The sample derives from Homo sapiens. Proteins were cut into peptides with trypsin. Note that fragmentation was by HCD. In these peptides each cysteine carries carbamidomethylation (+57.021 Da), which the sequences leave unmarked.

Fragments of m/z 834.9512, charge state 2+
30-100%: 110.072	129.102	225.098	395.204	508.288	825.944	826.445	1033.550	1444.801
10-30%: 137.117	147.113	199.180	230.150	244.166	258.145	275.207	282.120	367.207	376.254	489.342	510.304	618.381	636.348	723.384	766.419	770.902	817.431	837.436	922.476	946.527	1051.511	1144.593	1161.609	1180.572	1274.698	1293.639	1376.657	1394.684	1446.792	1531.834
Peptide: HSGLLQSAQEELTKK (prob. 0.99)
Theoretical neutral mass: 1667.8842 Da; Matched intensity: 88%; Bond coverage: 13 of 14; Source protein: Kinesin-like protein KIF15 (KIF15, Q9NS87); Protein positions: 1082-1096
Fragment matches:
110.072	Imm-H
129.102	y1-18
147.113	y1
225.098	b2
230.150	int TK
258.145	int SGL
275.207	y2
282.120	b3
367.207	a4
376.254	y3
395.204	b4
489.342	y4
508.288	b5
618.381	y5
636.348	b6
723.384	b7
766.419	y14(2+)
825.944	p-18(2+)
826.445	p-17(2+)
922.476	b9
946.527	y8
1033.550	y9
1051.511	b10
1144.593	y10-17
1161.609	y10
1180.572	b11
1274.698	y11
1293.639	b12
1394.684	b13
1444.801	y13
1531.834	y14